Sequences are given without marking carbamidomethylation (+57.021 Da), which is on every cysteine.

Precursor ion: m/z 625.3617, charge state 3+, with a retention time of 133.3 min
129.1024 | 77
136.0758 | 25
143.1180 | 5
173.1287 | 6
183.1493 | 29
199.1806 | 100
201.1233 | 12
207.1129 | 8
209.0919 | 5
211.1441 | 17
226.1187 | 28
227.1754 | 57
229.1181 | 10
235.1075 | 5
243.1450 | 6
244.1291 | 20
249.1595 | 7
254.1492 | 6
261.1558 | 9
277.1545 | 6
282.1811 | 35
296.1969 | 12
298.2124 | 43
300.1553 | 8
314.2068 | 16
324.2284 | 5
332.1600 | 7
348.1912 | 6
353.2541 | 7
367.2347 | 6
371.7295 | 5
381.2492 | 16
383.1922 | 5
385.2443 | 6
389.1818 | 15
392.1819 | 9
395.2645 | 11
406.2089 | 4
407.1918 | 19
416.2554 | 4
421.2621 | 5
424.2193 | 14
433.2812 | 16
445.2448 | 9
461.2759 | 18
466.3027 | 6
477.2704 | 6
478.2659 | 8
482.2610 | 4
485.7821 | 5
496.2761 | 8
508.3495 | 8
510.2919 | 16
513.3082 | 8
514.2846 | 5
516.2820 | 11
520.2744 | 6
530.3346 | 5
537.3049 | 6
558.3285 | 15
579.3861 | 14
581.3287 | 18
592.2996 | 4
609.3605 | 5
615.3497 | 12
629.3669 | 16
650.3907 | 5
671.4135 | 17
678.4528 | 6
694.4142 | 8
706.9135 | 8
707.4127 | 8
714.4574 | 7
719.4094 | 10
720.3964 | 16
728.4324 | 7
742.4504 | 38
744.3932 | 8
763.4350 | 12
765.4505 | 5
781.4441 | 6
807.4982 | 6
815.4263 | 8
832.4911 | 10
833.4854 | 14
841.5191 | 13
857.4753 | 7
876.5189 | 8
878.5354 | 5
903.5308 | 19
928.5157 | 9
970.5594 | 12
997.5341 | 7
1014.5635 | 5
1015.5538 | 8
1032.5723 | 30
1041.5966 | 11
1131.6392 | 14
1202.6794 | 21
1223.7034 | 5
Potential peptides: unidentified
Neutral mass: 1873.063 Da

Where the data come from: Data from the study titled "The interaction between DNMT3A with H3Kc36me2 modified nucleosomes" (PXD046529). Sampled organism(s): Homo sapiens. Sample details: material: recombinant DNMT3A1 (1-427) in complex with H3Kc36me2 nucleosomes; treatment: EDC/sulfo-NHS cross-linking; extract: gel bands above DNMT3A1 1-427, tryptic digest. Digestion: trypsin. Instrument of acquisition: Orbitrap Fusion Lumos.